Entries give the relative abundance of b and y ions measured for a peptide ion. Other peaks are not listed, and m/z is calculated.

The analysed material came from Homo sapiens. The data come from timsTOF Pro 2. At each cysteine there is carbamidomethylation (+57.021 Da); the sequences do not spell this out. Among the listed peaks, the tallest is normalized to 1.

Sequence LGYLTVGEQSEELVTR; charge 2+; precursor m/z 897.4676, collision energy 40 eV
[
276.17; 0.95 <y2>
334.18; 1.00 <b3>
447.26; 0.65 <b4>
488.32; 0.11 <y4>
548.31; 0.65 <b5>
746.40; 0.42 <y6>
833.44; 0.67 <b8>
961.50; 0.41 <b9>
1147.56; 0.72 <y10>
]

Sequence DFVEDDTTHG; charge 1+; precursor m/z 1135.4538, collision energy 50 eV
[
314.15; 1.00 <y3>
530.22; 0.97 <y5>
645.25; 0.90 <y6>
721.27; 0.70 <b6>
774.29; 0.90 <y7>
822.32; 0.67 <b7>
873.36; 0.75 <y8>
1020.43; 0.68 <y9>
1060.42; 0.93 <b9>
]

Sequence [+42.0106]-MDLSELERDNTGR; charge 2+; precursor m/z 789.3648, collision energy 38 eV
[
402.17; 0.64 <b3>
447.23; 1.00 <y4>
562.26; 0.38 <y5>
618.24; 0.67 <b5>
1016.47; 0.41 <b8>
1131.50; 0.72 <b9>
1403.61; 0.11 <b12>
]

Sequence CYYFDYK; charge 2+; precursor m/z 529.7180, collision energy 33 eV
[
310.18; 0.72 <y2>
324.10; 1.00 <b2>
425.20; 0.47 <y3>
572.27; 0.87 <y4>
735.33; 0.72 <y5>
898.40; 0.76 <y6>
]

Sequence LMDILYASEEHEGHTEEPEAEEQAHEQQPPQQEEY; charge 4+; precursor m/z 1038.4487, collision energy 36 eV
[
311.12; 0.80 <y2>
440.17; 0.20 <y3>
568.22; 0.52 <y4>
586.33; 0.50 <b5>
793.34; 0.30 <y6>
890.39; 1.00 <y7>
992.93; 0.21 <b17(2+)>
1018.45; 0.38 <y8>
1275.55; 0.28 <y10>
]

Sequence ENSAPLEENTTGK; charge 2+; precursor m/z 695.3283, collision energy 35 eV
[
244.09; 0.58 <b2>
406.23; 0.34 <y4>
520.27; 0.54 <y5>
649.32; 0.62 <y6>
778.36; 0.48 <y7>
891.44; 1.00 <y8>
988.49; 0.68 <y9>
1059.53; 0.27 <y10>
]